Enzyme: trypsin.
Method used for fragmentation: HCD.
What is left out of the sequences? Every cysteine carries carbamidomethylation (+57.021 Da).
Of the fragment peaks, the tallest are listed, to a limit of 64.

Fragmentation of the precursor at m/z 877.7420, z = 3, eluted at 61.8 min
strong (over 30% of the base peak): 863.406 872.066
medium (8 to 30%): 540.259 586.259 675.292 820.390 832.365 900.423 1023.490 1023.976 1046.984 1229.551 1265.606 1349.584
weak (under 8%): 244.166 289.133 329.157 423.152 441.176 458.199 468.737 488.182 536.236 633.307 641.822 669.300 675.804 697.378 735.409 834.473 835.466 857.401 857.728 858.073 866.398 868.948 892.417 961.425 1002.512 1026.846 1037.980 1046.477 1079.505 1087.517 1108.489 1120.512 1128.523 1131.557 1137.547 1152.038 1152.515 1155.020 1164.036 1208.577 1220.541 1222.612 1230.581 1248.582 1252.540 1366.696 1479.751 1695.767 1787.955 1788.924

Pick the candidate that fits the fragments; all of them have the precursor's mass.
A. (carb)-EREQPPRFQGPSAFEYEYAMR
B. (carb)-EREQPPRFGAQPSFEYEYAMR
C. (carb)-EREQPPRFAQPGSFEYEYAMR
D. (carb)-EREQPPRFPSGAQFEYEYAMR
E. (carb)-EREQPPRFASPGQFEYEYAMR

C.

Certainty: almost certain, 99%
Identified fragments:
y2-NH3	289.133
b2	329.157
b3-NH3	441.176
b3	458.199
b7++	468.737
y4	540.259
b4	586.259
b10-NH3++	633.307
b10++	641.822
y5	669.300
y11++	675.292
internal-PPRFAQ	697.378
y20+++	820.390
y6	832.365
parent-NH3+++	872.066
b15++	900.423
y7	961.425
y17++	1023.490
b17-NH3++	1037.980
b17++	1046.477
b17++ M+1	1046.984
y18++	1087.517
y8	1108.489
b9-NH3	1137.547
y19++	1152.038
b19-NH3++	1155.020
b20-NH3++	1220.541
y10	1252.540
b10-NH3	1265.606
y11	1349.584
y14	1695.767